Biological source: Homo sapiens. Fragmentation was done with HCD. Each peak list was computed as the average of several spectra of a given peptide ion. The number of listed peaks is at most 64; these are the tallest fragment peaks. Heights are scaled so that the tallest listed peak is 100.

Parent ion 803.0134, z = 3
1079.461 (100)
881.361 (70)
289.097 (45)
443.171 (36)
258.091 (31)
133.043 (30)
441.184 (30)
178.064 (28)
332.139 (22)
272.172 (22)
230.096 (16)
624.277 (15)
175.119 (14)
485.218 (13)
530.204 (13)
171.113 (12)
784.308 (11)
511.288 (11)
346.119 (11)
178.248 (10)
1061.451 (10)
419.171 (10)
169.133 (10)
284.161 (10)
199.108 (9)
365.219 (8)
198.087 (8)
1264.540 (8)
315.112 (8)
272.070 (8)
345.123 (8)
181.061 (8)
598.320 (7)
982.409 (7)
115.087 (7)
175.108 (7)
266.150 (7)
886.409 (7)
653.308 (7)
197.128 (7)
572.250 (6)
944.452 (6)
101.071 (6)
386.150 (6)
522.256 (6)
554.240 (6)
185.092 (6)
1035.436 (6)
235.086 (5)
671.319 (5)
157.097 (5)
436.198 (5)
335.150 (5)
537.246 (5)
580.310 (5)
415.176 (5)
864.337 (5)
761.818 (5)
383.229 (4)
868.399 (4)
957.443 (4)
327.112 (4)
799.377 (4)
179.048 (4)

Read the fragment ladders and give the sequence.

Precursor record: m/z 803.0134 | charge 3+ | neutral mass 2406.018 Da.

Reading the y ions from the C-terminus, with water plus a proton (19.018) as the start:
y1 175.119: +156.101 = R
y? 335.150: +160.031 = a gap that could be C + G
y? 436.198: +101.048 = T
y? 537.246: +101.048 = T
y? 624.277: +87.031 = S
y? 784.308: +160.031 = a gap that could be C + G
y? 881.361: +97.053 = P
y? 982.409: +101.048 = T
y? 1079.461: +97.052 = P
y? 1264.540: +185.079 = a gap that could be A + N, or G + Q
Beyond the last y ion, up to the whole peptide (MH+): 1142.49 = an open gap

Starting from a proton (1.007), the b series reads from the N-terminus:
b? 289.097: +288.090 = an open gap
b? 386.150: +97.053 = P
b? 485.218: +99.068 = V
b? 572.250: +87.032 = S
b? 671.319: +99.069 = V
b? 799.377: +128.058 = Q
b? 886.409: +87.032 = S

Across the two ladders, b 886.409 to the complement of y 1264.540: 257.08 = a gap that could be E + Q

Sequence with mass gaps: <gap 288.090>PVSVQS<gap 257.08><gap 185.079>PTP<gap 160.031>STT<gap 160.031>R.

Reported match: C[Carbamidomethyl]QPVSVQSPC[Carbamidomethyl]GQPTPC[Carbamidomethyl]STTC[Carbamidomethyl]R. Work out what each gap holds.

288.090: C[Carbamidomethyl]Q, 288.089 by calculation
257.08: PC[Carbamidomethyl], 257.083 by calculation
185.079: GQ, 185.080 by calculation
160.031: C[Carbamidomethyl], 160.031 by calculation
160.031: C[Carbamidomethyl], 160.031 by calculation
Its calculated mass is 2406.018 Da, and the precursor gives 2406.018.

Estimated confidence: almost certain, 99%
Labelled peaks: 175.119 (y1), 335.150 (y2), 436.198 (y3), 537.246 (y4), 624.277 (y5), 784.308 (y6), 881.361 (y7), 441.184 (y7^2), 982.409 (y8), 1079.461 (y9), 1264.540 (y11), 289.097 (b2), 386.150 (b3), 485.218 (b4), 572.250 (b5), 671.319 (b6), 799.377 (b7), 886.409 (b8), 419.171 (y3-NH3), 864.337 (y7-NH3), 1061.451 (y9-H2O), 272.070 (b2-NH3), 554.240 (b5-H2O), 653.308 (b6-H2O), 868.399 (b8-H2O), 133.043 (a1), 157.097 (internal SP-CO), 169.133 (internal PV-CO), 171.113 (internal PT-CO), 185.092 (internal SP), 197.128 (internal PV), 199.108 (internal PT), 230.096 (internal PC[Carbamidomethyl]-CO), 258.091 (internal PC[Carbamidomethyl]), 266.150 (internal PVS-H2O), 284.161 (internal PVS), 315.112 (internal PC[Carbamidomethyl]G), 327.112 (internal SPC[Carbamidomethyl]-H2O), 345.123 (internal SPC[Carbamidomethyl]), 346.119 (internal C[Carbamidomethyl]GQ), 383.229 (internal PVSV), 443.171 (internal PC[Carbamidomethyl]GQ), 511.288 (internal PVSVQ), 598.320 (internal PVSVQS), 101.071 (imm Q)